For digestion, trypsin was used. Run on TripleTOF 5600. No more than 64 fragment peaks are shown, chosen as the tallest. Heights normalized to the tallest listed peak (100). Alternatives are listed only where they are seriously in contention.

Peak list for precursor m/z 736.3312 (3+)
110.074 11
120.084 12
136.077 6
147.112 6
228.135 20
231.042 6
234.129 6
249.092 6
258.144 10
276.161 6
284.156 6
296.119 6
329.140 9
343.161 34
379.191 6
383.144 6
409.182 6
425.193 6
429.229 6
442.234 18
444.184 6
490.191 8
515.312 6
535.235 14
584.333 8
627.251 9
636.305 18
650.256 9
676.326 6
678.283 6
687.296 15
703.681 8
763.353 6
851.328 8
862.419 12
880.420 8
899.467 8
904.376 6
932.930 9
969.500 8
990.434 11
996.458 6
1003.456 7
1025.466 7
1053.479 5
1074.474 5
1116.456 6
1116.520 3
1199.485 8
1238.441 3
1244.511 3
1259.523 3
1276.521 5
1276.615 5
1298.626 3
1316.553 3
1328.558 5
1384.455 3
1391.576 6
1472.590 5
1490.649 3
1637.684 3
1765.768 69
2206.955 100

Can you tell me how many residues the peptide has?
20 residues.

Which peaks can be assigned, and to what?
y(1) = 147.11, y(2) = 276.16, y(5) = 535.24, y(6) = 650.26, y(7) = 763.35, y(8) = 862.42, y(9) = 1025.47, y(16) = 1765.77, y(17) 2+ = 932.93, y(18) 2+ = 990.43, b(2) = 228.14, b(3) = 343.16, b(4) = 442.23, y(2)-H2O = 258.14, y(12)-H2O 2+ = 687.30, b(7)-NH3 = 636.31, b(12)-NH3 = 1328.56, internal-PGGYD = 490.19, internal-PGGYDH = 627.25, imm(H) = 110.07, imm(Y) = 136.08

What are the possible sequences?
#1 INDVPGGYDHNYVLDSGDEK (99%)

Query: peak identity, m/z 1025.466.
It is y(9) at m/z 1025.466: the last 9 residues (YVLDSGDEK), charge 1+.

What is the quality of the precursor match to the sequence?
Expected m/z 736.3344; deviation -4.4 ppm.

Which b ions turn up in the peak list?
b2, b3 and b4.